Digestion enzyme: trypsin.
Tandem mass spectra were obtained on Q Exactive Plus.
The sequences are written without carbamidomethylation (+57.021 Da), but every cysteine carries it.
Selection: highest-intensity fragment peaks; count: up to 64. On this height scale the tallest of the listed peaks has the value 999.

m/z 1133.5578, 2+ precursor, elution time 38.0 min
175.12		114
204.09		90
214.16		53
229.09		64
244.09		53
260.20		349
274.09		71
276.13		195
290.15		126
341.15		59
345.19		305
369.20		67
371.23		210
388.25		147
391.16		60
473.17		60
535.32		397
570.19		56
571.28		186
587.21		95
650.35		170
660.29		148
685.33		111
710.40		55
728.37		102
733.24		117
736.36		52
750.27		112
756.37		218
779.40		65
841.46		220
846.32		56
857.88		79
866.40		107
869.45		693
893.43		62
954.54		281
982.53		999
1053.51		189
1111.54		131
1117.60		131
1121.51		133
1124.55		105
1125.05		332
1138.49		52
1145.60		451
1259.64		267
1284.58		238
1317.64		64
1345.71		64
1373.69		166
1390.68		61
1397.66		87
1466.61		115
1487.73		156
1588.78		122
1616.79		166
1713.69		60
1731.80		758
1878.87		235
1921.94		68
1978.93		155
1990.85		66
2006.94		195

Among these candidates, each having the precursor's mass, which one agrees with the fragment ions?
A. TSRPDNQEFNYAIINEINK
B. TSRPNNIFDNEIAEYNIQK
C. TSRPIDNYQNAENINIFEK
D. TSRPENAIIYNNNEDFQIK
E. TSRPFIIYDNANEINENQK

D = TSRPENAIIYNNNEDFQIK. Compare the matched b and y ions: 2 for A, 4 for B, 4 for C, 25 for D and 2 for E.

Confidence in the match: 99%
Fragment assignments:
229.09,internal NN
244.09,internal EN
260.20,y2
276.13,internal FQ
341.15,internal PEN
345.19,b3
371.23,y3-17
388.25,y3
391.16,internal DFQ
473.17,internal NNED
535.32,y4
571.28,b5
650.35,y5
685.33,b6
728.37,a7
756.37,b7
779.40,y6
841.46,a8
857.88,b15-17^2
866.40,b15^2
869.45,b8
893.43,y7
954.54,a9
982.53,b9
1117.60,a10
1121.51,y9
1124.55,parent-18^2
1125.05,parent-17^2
1145.60,b10
1259.64,b11
1284.58,y10
1373.69,b12
1397.66,y11
1487.73,b13
1588.78,a14
1616.79,b14
1731.80,b15
1878.87,b16
1921.94,y16
1978.93,a17
2006.94,b17